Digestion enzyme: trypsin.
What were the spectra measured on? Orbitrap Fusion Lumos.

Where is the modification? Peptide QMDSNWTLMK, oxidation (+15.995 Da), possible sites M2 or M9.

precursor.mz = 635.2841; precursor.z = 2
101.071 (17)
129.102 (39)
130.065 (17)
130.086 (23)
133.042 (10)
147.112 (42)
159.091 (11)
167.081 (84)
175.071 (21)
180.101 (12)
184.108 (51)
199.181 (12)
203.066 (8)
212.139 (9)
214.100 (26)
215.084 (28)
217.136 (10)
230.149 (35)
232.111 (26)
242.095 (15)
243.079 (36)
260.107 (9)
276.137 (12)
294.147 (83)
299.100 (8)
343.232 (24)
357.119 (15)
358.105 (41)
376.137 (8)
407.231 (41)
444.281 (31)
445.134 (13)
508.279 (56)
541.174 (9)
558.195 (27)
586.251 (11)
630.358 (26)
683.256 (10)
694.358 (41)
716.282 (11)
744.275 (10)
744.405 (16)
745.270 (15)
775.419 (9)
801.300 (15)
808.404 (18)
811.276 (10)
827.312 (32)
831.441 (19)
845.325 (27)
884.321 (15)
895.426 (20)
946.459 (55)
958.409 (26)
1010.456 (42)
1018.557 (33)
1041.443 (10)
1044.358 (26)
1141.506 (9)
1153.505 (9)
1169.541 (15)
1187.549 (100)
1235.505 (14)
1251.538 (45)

The site of modification is M9; the peptide is QMDSNWTLM[Oxidation]K. Agreement with y2+ at 294.147, y4+ at 508.279 and y8+ at 1010.456 is found for M9 but not for M2.

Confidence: secure, 99%
Interpreted peaks: 101.071 a1+, 129.102 y1-H2O+, 130.086 y1-NH3+, 147.112 y1+, 159.091 W immonium, 175.071 int DS-CO, 203.066 int DS, 230.149 y2-CH4SO+, 232.111 a2+, 242.095 b2-H2O+, 243.079 b2-NH3+, 260.107 b2+, 276.137 y2-H2O+, 294.147 y2+, 343.232 y3-CH4SO+, 357.119 b3-H2O+, 358.105 b3-NH3+, 407.231 y3+, 444.281 y4-CH4SO+, 445.134 b4-NH3+, 508.279 y4+, 558.195 b5-H2O+, 630.358 y5-CH4SO+, 694.358 y5+, 744.275 b6-H2O+, 744.405 y6-CH4SO+, 745.270 b6-NH3+, 808.404 y6+, 845.325 b7-H2O+, 895.426 y7+, 946.459 y8-CH4SO+, 958.409 b8-H2O+, 1010.456 y8+, 1141.506 y9+